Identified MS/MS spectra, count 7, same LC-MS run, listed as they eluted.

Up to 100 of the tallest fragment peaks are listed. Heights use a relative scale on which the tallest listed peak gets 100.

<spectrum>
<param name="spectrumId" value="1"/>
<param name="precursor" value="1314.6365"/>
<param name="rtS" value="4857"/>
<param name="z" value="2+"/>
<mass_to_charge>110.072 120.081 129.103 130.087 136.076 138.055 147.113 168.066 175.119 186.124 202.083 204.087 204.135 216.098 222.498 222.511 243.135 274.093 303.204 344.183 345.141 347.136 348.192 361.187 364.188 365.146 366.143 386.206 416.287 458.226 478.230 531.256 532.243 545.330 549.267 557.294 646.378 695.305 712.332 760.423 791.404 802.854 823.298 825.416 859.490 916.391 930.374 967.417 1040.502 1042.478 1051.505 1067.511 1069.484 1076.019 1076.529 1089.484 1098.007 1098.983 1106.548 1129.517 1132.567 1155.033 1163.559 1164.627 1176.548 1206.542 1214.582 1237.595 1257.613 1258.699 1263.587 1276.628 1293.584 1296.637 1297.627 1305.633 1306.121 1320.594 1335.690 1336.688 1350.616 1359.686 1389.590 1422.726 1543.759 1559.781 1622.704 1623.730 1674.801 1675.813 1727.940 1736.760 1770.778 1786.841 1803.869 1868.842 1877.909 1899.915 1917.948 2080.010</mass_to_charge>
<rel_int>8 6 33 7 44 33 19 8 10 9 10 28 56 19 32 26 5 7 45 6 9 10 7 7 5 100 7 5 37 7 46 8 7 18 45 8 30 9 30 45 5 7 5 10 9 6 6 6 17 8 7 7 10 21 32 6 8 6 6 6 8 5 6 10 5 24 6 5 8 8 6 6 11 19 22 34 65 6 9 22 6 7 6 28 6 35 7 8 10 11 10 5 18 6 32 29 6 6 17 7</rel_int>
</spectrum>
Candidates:
1) NSYIAYIEDHSGNGTFVNTELVGK (confidence 99%)
Calculated monoisotopic mass: 2627.2504 Da
Organism: Homo sapiens
Annotation: immonium H 110.072, immonium F 120.081, y1-H2O 129.103, y1-NH3 130.087, immonium Y 136.076, y1 147.113, y2-H2O 186.124, b2 202.083, y2 204.135, internal NT 216.098, internal IE 243.135, y3 303.204, internal TEL 344.183, internal NTE 345.141, b3-H2O 347.136, internal YIA 348.192, internal FVN 361.187, internal SYI 364.188, b3 365.146, y4 416.287, internal NTEL 458.226, b4 478.230, b5-H2O 531.256, b5-NH3 532.243, y5 545.330, b5 549.267, y6 646.378, b6-NH3 695.305, b6 712.332, y7 760.423, b15-H2O++ 802.854, b7 825.416, y8 859.490, y19++ 1040.502, b19++ 1042.478, y20-NH3++ 1067.511, b9 1069.484, y20++ 1076.019, y20++ 13C 1076.529, y21++ 1132.567, b21-NH3++ 1155.033, y11 1164.627, b10 1206.542, y23++ 1257.613, b11 1293.584, p-H2O++ 1305.633, p-NH3++ 1306.121, y13 1335.690, y14 1422.726, y15 1559.781, b15 1622.704, y16 1674.801, y16 13C 1675.813, y17-NH3 1786.841, y17 1803.869, b17 1868.842, y18-NH3 1899.915, y19 2080.010

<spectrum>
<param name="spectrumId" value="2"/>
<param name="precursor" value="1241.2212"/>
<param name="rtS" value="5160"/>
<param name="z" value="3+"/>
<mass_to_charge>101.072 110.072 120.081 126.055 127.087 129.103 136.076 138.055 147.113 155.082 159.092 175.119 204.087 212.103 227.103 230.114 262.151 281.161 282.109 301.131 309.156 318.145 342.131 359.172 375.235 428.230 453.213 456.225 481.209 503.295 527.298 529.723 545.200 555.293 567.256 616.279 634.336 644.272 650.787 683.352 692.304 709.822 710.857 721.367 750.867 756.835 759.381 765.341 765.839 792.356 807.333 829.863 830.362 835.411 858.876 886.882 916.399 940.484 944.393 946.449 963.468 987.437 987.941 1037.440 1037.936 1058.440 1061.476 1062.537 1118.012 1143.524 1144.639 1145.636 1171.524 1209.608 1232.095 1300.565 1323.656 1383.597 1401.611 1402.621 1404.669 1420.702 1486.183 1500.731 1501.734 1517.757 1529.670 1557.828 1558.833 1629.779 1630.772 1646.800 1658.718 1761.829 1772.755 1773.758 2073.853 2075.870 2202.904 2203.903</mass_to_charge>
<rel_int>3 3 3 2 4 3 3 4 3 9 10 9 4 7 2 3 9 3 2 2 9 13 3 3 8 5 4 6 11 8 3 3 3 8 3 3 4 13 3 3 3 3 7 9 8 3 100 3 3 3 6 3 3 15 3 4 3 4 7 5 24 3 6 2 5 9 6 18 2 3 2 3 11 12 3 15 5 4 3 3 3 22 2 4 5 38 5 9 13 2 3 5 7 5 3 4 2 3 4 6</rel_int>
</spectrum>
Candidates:
1) (ac)-GGYYYYHNLETQEGGWDEPPNFVQNSMQLSR (confidence 99%)
Calculated monoisotopic mass: 3720.6216 Da
Organism: Homo sapiens
Annotation: immonium Q 101.072, immonium H 110.072, immonium F 120.081, immonium Y 136.076, immonium W 159.092, y1 175.119, internal PN 212.103, internal EP 227.103, internal TQ 230.114, y2 262.151, internal YH 301.131, y5-NH3++ 309.156, internal DEP 342.131, internal PNF 359.172, y3 375.235, internal PPNF 456.225, y4 503.295, internal PPNFV 555.293, y5 634.336, internal PPNFVQ 683.352, y12++ 710.857, y6 721.367, y13-NH3++ 750.867, y13++ 759.381, y7 835.411, y8-NH3 946.449, y8 963.468, y9 1062.537, y10 1209.608, y11 1323.656, y12 1420.702, y13-NH3 1500.731, y13-NH3 13C 1501.734, y13 1517.757, y14-NH3 1629.779, y14-NH3 13C 1630.772, y14 1646.800, y15 1761.829

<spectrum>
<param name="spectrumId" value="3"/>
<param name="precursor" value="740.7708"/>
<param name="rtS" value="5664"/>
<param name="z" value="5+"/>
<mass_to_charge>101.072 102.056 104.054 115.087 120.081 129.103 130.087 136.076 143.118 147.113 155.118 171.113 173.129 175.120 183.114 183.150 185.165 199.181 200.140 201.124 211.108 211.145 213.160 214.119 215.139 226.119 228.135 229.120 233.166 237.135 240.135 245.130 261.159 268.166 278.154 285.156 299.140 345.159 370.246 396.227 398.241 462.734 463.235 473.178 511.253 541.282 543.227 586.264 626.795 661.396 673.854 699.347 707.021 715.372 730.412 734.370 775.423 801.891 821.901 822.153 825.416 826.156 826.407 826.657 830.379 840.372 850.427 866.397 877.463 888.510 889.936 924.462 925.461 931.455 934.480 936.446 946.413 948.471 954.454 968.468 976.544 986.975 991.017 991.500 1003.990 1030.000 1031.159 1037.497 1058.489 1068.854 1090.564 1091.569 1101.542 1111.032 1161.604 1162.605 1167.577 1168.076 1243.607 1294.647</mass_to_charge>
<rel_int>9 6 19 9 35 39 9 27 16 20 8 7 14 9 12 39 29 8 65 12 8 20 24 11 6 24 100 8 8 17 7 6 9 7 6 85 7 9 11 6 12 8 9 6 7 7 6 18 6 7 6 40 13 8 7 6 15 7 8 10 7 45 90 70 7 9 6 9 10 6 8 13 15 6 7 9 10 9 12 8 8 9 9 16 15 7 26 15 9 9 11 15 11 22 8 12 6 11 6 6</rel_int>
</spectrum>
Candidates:
1) NLGIPLGQDAEEKIFTTGDVNKDGKLDFEEFMK selected as M+1 (confidence 90%)
Calculated monoisotopic mass: 3697.8185 Da
Organism: Homo sapiens
Annotation: immonium Q 101.072, immonium E 102.056, immonium M 104.054, immonium F 120.081, y1-H2O 129.103, y1-NH3 130.087, y1 147.113, a2 200.140, b2-NH3 211.108, b2 228.135, internal GIP 268.166, y2 278.154, b3 285.156, a4 370.246, internal PLGQ 396.227, b4 398.241, internal PLGQD 511.253, y6 830.379, y14++ 850.427, p++++ 925.461, b18-NH3++ 934.480, y16++ 936.446, y17++ 986.975, b19-H2O++ 991.500, y27+++ 1031.159, y18++ 1037.497, y8 1058.489, y28+++ 1068.854, b11-H2O 1090.564, b11-H2O 13C 1091.569, y19++ 1111.032, b22-NH3++ 1162.605, y20++ 1167.577, y20++ 13C 1168.076, y10 1243.607

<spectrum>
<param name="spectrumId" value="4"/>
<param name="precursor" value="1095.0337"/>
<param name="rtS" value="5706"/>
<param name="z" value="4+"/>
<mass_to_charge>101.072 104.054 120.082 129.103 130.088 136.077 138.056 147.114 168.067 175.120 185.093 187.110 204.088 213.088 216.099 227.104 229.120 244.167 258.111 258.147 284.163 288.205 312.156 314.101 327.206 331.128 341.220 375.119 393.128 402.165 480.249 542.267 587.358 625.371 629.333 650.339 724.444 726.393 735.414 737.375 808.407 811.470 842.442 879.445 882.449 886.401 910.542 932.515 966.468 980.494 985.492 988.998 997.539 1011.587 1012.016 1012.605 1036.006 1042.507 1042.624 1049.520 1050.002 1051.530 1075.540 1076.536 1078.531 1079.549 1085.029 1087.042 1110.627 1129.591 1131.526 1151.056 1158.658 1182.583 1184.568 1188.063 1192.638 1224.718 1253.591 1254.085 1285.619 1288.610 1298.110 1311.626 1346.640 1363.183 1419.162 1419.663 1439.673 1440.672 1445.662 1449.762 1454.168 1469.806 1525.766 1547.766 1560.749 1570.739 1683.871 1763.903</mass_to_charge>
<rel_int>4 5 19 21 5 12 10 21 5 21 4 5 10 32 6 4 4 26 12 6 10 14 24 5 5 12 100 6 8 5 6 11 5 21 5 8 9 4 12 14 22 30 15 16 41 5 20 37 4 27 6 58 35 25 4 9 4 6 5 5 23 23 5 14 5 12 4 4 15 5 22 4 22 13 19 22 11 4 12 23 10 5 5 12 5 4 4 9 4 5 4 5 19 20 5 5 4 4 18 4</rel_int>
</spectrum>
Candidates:
1) EKEEAQQEYLEAVTQGHGAYLMSQDAPDVFTVSVGNLPPK selected as M+1 (confidence 90%)
Calculated monoisotopic mass: 4375.0954 Da
Organism: Homo sapiens
Annotation: immonium Q 101.072, immonium M 104.054, immonium F 120.082, y1-H2O 129.103, y1-NH3 130.088, immonium Y 136.077, y1 147.114, b3-H2O++ 185.093, y2 244.167, b2 258.147, internal PDV 312.156, internal SQD 331.128, y3 341.220, internal SQDA 402.165, y6 625.371, y7 724.444, y14++ 735.414, y8 811.470, y9 910.542, y10 1011.587, b19++ 1050.002, b20++ 1131.526, y11 1158.658, b21++ 1188.063, b22++ 1253.591, b22++ 13C 1254.085, b26-NH3++ 1445.662, b26++ 1454.168, y14 1469.806

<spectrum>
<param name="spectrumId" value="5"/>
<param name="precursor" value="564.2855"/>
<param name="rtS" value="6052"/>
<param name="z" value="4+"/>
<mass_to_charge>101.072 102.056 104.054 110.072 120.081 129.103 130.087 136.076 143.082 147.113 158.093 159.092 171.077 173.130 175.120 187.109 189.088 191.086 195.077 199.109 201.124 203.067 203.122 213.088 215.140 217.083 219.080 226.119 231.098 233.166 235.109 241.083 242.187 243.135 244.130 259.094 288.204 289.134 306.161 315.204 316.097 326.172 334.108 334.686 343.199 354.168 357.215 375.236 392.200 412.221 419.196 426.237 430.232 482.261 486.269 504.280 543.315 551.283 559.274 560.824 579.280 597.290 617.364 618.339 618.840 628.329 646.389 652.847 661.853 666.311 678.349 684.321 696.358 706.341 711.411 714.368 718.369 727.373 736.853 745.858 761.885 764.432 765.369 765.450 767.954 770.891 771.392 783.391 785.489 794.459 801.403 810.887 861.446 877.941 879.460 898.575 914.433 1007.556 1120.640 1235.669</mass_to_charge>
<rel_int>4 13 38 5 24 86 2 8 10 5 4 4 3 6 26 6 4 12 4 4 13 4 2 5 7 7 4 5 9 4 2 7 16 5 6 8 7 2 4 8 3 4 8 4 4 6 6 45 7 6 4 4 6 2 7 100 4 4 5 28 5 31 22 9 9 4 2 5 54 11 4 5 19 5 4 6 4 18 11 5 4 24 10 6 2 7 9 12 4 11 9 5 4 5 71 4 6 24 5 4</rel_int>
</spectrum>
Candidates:
1) EEIKDVSMSDLKDFLESIR (confidence 99%)
Calculated monoisotopic mass: 2253.1199 Da
Organism: Homo sapiens
Annotation: a1 102.056, immonium M 104.054, immonium F 120.081, y1-NH3 158.093, internal SI-CO 173.130, y1 175.120, internal VS 187.109, internal ES-CO 189.088, internal SM-CO 191.086, internal SI 201.124, internal SD 203.067, internal EI-CO 215.140, internal ES 217.083, internal SM 219.080, a2 231.098, b2-H2O 241.083, internal IK 242.187, internal EI 243.135, y4-NH3++ 244.130, b2 259.094, y2 288.204, internal MSD-H2O 316.097, internal MSD 334.108, internal KDV 343.199, b3-H2O 354.168, internal IKD 357.215, y3 375.236, b7-H2O++ 392.200, internal KDVS 430.232, b4-H2O 482.261, y4-H2O 486.269, y4 504.280, y9++ 560.824, b5-H2O 597.290, y5 617.364, y10++ 618.339, y10++ 13C 618.840, y16+++ 628.329, y11-H2O++ 652.847, y11++ 661.853, b6-H2O 696.358, b6 714.368, y12-H2O++ 718.369, y12++ 727.373, b13-H2O++ 736.853, b13++ 745.858, y13-H2O++ 761.885, y6 764.432, y13++ 770.891, y13++ 13C 771.392, b7-H2O 783.391, b7 801.403, b14-NH3++ 810.887, y7-H2O 861.446, y15++ 877.941, y7 879.460, b8-H2O 914.433, y8 1007.556, y9 1120.640, y10 1235.669

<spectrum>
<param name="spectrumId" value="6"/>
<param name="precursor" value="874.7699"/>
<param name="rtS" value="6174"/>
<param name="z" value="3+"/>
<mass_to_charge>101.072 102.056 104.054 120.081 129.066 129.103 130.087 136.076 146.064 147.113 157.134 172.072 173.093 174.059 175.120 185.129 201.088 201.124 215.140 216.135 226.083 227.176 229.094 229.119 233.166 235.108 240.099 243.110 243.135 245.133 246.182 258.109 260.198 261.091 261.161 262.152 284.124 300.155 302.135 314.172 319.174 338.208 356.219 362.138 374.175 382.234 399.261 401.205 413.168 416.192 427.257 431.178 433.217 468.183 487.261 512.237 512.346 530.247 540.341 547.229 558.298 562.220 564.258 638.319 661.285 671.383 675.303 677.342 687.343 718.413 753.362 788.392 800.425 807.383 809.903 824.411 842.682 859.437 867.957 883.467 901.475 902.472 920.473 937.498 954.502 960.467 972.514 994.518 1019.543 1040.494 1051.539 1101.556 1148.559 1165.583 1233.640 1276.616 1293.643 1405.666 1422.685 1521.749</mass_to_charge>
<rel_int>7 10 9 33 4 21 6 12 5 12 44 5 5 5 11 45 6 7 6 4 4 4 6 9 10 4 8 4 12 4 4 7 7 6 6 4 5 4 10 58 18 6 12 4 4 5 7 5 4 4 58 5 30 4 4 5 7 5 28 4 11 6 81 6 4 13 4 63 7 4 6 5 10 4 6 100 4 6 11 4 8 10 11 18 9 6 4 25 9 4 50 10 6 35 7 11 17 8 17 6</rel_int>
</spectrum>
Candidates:
1) AIELLMETAEVEQNGGLFIMNGSR (confidence 99%)
Calculated monoisotopic mass: 2621.2829 Da
Organism: Homo sapiens
Annotation: immonium Q 101.072, immonium E 102.056, immonium M 104.054, immonium F 120.081, a2 157.134, internal NG 172.072, internal TA 173.093, y1 175.120, b2 185.129, internal AE 201.088, internal EV-CO 201.124, internal IE-CO 215.140, internal LL 227.176, internal NGG 229.094, internal EV 229.119, internal LF-CO 233.166, internal EQ-H2O 240.099, internal QN 243.110, internal IE 243.135, internal LM 245.133, internal EQ 258.109, internal ME 261.091, internal LF 261.161, y2 262.152, internal ETA-H2O 284.124, internal AEV 300.155, internal ETA 302.135, b3 314.172, y3 319.174, internal IEL-H2O 338.208, internal IEL 356.219, internal MET 362.138, internal LME 374.175, a4 399.261, internal TAEV 401.205, y4-NH3 416.192, b4 427.257, internal ETAE 431.178, y4 433.217, internal ELLM 487.261, a5 512.346, b5 540.341, y5-NH3 547.229, y5 564.258, y12-H2O++ 638.319, b6 671.383, y6 677.342, b7 800.425, y7-NH3 807.383, y7 824.411, b8-H2O 883.467, b8 901.475, y8-NH3 920.473, y8 937.498, b9-H2O 954.502, b9 972.514, y9 994.518, y10 1051.539, b10 1101.556, y11-NH3 1148.559, y11 1165.583, y12-NH3 1276.616, y12 1293.643, y13-NH3 1405.666, y13 1422.685, y14 1521.749

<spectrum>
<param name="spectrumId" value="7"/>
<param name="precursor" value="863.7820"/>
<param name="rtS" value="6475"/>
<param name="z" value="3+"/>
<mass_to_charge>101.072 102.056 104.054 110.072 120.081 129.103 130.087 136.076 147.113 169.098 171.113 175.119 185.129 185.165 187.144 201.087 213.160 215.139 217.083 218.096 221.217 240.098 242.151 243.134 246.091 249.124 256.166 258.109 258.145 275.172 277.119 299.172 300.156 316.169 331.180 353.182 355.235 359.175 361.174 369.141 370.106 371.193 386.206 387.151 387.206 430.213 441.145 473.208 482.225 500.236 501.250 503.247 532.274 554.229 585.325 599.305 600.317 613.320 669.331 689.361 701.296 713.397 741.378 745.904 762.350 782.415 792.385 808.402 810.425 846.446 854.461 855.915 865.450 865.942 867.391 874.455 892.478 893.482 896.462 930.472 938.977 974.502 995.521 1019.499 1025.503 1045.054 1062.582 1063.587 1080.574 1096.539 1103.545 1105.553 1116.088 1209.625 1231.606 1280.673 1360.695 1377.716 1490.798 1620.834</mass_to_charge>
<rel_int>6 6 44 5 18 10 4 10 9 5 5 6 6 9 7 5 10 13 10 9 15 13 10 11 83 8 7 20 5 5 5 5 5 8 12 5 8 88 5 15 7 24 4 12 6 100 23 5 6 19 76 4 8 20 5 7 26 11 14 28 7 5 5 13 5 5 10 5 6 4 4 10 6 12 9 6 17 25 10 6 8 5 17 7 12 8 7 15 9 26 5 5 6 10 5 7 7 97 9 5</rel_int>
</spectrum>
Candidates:
1) (carb)-AMLAAVLEQELPALAENLHQEQK (confidence 99%)
Calculated monoisotopic mass: 2588.3268 Da
Organism: Homo sapiens
Annotation: immonium Q 101.072, immonium E 102.056, immonium M 104.054, immonium H 110.072, y1-H2O 129.103, y1-NH3 130.087, y1 147.113, internal PA 169.098, internal AV 171.113, internal LA 185.129, internal VL-CO 185.165, internal AE 201.087, internal VL 213.160, internal LE-CO 215.139, a2 218.096, internal EQ-H2O 240.098, internal AAV 242.151, internal LE 243.134, b2 246.091, internal LAA 256.166, internal EQ 258.109, y2-NH3 258.145, y2 275.172, internal MLA 316.169, a3 331.180, internal LEQ-H2O 353.182, internal LAAV 355.235, b3 359.175, internal EQE-H2O 369.141, internal LEQ 371.193, y3-H2O 386.206, internal EQE 387.151, internal MLAA 387.206, b4 430.213, internal LEQE 500.236, b5 501.250, y4 532.274, b6 600.317, y5 669.331, y12++ 689.361, b7 713.397, y13++ 745.904, y6 782.415, y14++ 810.425, y15-H2O++ 865.450, y15-NH3++ 865.942, y15++ 874.455, y7 896.462, y16++ 938.977, y17++ 995.521, y8 1025.503, y18++ 1045.054, y19++ 1080.574, y9 1096.539, y20++ 1116.088, y10 1209.625, y11 1280.673, y12-NH3 1360.695, y12 1377.716, y13 1490.798

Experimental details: Biological source: Homo sapiens. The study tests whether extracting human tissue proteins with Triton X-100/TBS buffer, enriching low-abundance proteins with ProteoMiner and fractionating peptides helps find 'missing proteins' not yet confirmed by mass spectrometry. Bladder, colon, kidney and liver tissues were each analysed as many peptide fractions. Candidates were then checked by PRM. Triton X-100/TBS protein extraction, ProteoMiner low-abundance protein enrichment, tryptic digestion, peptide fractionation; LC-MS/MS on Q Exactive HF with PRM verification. Sample details: material: bladder tissue; method: LC-MS/MS, Q Exactive HF. Peptides were generated by digestion with trypsin. Fragmentation method: HCD.